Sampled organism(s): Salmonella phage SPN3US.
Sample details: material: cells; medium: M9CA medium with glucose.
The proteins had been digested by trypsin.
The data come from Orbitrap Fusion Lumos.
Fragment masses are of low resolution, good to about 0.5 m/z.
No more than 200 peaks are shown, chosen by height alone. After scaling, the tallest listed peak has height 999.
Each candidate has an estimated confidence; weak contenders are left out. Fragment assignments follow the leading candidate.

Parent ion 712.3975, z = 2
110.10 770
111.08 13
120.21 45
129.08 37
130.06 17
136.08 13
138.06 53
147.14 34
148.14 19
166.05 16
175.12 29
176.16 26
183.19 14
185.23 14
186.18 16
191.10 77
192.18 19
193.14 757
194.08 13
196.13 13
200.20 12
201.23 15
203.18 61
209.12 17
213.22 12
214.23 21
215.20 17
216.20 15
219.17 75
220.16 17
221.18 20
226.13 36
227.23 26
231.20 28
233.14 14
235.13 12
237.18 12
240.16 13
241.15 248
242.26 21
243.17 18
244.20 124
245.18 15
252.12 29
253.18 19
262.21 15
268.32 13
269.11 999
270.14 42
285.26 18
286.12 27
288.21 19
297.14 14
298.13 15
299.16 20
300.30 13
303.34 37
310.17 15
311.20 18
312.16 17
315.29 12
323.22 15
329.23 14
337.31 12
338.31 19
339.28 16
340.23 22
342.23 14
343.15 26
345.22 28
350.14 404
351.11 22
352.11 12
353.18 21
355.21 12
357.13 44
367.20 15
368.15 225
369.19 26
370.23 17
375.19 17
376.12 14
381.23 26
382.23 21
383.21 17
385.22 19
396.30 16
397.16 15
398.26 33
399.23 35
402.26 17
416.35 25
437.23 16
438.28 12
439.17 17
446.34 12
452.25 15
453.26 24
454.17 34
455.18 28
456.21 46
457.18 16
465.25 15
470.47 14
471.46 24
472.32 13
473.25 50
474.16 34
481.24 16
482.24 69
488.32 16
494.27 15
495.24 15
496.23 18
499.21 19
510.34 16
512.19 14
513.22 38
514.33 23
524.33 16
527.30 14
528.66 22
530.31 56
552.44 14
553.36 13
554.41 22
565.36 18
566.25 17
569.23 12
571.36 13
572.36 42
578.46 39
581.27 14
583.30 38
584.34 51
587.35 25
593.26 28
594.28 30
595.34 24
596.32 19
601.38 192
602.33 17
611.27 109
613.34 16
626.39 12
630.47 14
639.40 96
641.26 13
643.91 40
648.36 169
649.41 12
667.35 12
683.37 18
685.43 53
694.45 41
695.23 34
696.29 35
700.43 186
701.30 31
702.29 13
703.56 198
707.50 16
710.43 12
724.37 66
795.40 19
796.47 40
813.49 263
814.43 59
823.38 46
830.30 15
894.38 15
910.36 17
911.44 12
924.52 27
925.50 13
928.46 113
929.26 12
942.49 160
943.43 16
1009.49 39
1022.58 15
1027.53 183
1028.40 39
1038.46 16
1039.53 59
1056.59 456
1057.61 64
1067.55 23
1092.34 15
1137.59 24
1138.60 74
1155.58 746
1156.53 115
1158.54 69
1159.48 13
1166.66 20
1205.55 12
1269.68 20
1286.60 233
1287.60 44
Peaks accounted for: 147.14 -> y1; 303.34 -> y2; 416.35 -> y3; 530.31 -> y4; 601.38 -> y5; 700.43 -> y6; 813.49 -> y7; 942.49 -> y8; 1056.59 -> y9; 1155.58 -> y10; 1286.60 -> y11; 269.11 -> b2; 368.15 -> b3; 482.24 -> b4; 611.27 -> b5; 724.37 -> b6; 823.38 -> b7; 639.40 -> b11^2; 129.08 -> y1-H2O; 286.12 -> y2-NH3; 398.26 -> y3-H2O; 399.23 -> y3-NH3; 584.34 -> y5-NH3; 796.47 -> y7-NH3; 924.52 -> y8-H2O; 1039.53 -> y9-NH3; 1137.59 -> y10-H2O; 1138.60 -> y10-NH3; 350.14 -> b3-H2O; 593.26 -> b5-H2O; 594.28 -> b5-NH3; 241.15 -> a2; 340.23 -> a3; 454.17 -> a4; 696.29 -> a6; 703.56 -> precursor-H2O^2; 351.11 -> b3-H2O 13C; 369.19 -> b3 13C; 602.33 -> y5 13C; 701.30 -> y6 13C; 814.43 -> y7 13C; 943.43 -> y8 13C; 1057.61 -> y9 13C; 1156.53 -> y10 13C; 1287.60 -> y11 13C
ID: HMVNELVANLRK - 99%
Chemical formula: C61H106N20O17S
Theoretical neutral mass: 1422.7766 Da
Mass error: +2.7 ppm
Explained intensity: 52%
Bonds covered: 11 of 11
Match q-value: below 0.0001
Precursor neutral mass: 1422.780 Da